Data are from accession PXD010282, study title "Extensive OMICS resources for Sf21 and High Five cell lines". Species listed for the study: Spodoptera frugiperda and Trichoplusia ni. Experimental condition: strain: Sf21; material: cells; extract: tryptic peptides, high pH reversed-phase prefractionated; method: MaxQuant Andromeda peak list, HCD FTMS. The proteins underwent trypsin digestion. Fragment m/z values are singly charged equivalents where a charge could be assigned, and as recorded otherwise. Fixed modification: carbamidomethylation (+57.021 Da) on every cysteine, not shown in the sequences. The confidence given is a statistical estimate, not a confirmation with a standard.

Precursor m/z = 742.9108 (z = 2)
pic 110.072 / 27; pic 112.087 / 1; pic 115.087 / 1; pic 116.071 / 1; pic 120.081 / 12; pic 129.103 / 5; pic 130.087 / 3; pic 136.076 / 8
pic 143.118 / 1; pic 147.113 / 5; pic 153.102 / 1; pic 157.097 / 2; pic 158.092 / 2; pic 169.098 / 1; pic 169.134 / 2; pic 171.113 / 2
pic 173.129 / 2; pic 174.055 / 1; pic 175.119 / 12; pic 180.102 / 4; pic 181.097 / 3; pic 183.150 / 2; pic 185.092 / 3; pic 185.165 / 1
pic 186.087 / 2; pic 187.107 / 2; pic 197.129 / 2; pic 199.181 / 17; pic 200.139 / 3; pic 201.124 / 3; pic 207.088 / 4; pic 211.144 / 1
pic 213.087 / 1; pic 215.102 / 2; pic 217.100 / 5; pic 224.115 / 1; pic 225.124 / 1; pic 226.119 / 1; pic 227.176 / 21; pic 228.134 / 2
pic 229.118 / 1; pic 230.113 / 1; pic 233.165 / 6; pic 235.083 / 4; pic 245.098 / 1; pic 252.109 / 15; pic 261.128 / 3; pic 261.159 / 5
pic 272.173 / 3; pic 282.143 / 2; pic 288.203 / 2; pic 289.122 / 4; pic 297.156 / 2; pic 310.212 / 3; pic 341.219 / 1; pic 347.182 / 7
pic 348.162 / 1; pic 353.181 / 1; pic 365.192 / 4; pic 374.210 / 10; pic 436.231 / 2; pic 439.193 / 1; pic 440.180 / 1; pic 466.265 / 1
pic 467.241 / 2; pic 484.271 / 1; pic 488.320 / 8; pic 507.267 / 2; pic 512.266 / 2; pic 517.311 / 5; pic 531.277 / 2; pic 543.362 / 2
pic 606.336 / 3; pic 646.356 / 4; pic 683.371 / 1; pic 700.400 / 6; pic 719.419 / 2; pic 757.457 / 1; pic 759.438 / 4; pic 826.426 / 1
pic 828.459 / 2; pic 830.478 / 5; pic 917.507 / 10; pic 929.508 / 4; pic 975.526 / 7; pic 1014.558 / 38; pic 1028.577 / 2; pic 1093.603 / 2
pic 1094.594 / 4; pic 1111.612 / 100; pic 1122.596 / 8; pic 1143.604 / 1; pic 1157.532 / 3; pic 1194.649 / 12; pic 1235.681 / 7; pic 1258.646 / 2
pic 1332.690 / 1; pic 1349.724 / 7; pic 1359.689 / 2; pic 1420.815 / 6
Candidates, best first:
#1 IIM(ox)PPSALEQLTR | 99%
Matched intensity: 51%
Residues whose order the peaks leave open: Q10-T12
Ions assigned: 112.087 [Imm-R-NH3], 157.097 [internal PS-CO], 158.092 [y1-NH3], 175.119 [y1], 185.092 [internal PS], 199.181 [a2], 217.100 [internal M(ox)P-CO], 227.176 [b2], 245.098 [internal M(ox)P], 261.128 [internal IM(ox)], 282.143 [internal PPS], 310.212 [b3-CH4SO], 353.181 [internal PPSA], 374.210 [b3], 466.265 [internal PPSAL], 517.311 [y4], 646.356 [y5], 759.438 [y6], 830.478 [y7], 917.507 [y8], 1014.558 [y9], 1093.603 [y10-H2O], 1094.594 [y10-NH3], 1111.612 [y10], 1194.649 [y11-CH4SO], 1258.646 [y11]